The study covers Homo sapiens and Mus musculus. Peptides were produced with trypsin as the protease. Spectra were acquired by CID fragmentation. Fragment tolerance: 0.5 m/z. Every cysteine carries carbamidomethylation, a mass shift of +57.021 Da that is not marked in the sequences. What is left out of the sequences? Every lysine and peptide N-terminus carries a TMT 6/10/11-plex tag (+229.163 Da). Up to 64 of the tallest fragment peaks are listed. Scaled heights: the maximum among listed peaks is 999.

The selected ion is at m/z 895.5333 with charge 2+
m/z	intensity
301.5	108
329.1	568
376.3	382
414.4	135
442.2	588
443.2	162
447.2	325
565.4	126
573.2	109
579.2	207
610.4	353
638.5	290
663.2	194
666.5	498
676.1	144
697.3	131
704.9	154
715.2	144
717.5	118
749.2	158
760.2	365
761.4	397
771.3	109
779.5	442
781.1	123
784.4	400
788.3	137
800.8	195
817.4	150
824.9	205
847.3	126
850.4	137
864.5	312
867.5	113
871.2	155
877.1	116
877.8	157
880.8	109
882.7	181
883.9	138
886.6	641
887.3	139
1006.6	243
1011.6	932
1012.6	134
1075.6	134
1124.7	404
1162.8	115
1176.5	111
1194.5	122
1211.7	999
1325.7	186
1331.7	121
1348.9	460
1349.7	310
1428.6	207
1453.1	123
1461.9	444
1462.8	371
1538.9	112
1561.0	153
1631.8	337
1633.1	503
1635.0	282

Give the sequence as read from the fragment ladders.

Charge 2+ and m/z 895.5333 put the neutral mass of the precursor at 1789.052 Da.

y ladder as read from the C-terminus, with water plus a proton (19.018) as the base:
y1 376.3: +357.3 = K(+229.16)
y2 447.2: +70.9 = A
y3 610.4: +163.2 = Y
y4 697.3: +86.9 = S
y5 784.4: +87.1 = S
y7 1011.6: +227.2 = a gap (could be A + R, or L/I + N, or Q + V, in either order)
y8 1124.7: +113.1 = L/I
y9 1211.7: +87.0 = S
y10 1348.9: +137.2 = H
y11 1461.9: +113.0 = L/I
Gap between the last y ion and the whole peptide (MH+): 328.2 = V with the terminal +229.16

The b ions, taken from the N-terminus, build up from a proton (1.007):
b1 329.1: +328.1 = V with the terminal +229.16
b2 442.2: +113.1 = L/I
b3 579.2: +137.0 = H
b4 666.5: +87.3 = S
b5 779.5: +113.0 = L/I
b7 1006.6: +227.1 = a gap (could be A + R, or L/I + N, or Q + V, in either order)

Together the steps give VLHSL(227.1 Da)SSYAK, with each open stretch written as its mass. Mass does not tell L from I, so L stands for either.

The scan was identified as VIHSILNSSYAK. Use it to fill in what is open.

227.1 Da is LN, whose residues add up to 227.127.
Whole peptide: calculated 1789.050 Da, measured 1789.052.

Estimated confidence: 99%
Annotation: 376.3 [y1], 447.2 [y2], 610.4 [y3], 697.3 [y4], 784.4 [y5], 1011.6 [y7], 1124.7 [y8], 1211.7 [y9], 1348.9 [y10], 1461.9 [y11], 329.1 [b1], 442.2 [b2], 579.2 [b3], 666.5 [b4], 779.5 [b5], 1006.6 [b7], 1331.7 [y10-NH3], 761.4 [b5-H2O], 1075.6 [b8-H2O], 1162.8 [b9-H2O], 1325.7 [b10-H2O], 414.4 [a2], 638.5 [a4], 886.6 [precursor-H2O^2], 443.2 [b2 13C], 1012.6 [y7 13C], 1462.8 [y11 13C]